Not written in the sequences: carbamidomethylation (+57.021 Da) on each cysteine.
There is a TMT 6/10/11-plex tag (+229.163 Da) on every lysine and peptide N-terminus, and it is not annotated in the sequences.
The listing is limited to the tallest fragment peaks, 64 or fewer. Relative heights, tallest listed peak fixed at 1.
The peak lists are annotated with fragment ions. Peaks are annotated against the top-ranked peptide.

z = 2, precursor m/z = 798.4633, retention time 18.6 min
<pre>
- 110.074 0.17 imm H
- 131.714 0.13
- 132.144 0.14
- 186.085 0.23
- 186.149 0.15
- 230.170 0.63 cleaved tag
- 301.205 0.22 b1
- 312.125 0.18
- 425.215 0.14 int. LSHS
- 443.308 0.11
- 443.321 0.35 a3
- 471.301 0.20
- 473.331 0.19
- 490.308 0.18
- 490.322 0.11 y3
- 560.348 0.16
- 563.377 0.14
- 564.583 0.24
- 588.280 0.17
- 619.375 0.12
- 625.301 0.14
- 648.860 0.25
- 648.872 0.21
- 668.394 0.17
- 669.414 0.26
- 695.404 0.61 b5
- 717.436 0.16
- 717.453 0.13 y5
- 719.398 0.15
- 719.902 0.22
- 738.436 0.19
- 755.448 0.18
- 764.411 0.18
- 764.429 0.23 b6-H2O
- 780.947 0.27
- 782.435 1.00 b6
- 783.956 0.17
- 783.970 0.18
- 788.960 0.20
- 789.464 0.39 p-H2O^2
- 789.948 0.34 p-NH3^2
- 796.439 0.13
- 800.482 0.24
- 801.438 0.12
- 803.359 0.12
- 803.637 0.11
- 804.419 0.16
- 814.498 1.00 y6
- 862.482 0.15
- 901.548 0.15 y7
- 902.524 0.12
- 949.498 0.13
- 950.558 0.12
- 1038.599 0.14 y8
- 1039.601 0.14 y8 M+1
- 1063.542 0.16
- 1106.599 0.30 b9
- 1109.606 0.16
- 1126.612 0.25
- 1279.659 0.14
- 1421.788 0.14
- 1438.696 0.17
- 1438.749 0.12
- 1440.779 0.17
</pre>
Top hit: AGLSHSPVQGGK, probability 98%
Molecular formula: C64[13C]8H120N18[15N]2O20; Monoisotopic mass: 1594.9197 Da; Precursor error: -4.8 ppm; Explained intensity: 43%; Order not fixed by the main ion series: G2-S4, V8-Q9, G10-K12

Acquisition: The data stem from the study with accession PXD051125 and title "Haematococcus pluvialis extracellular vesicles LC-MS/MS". The peptides come from proteins digested with trypsin.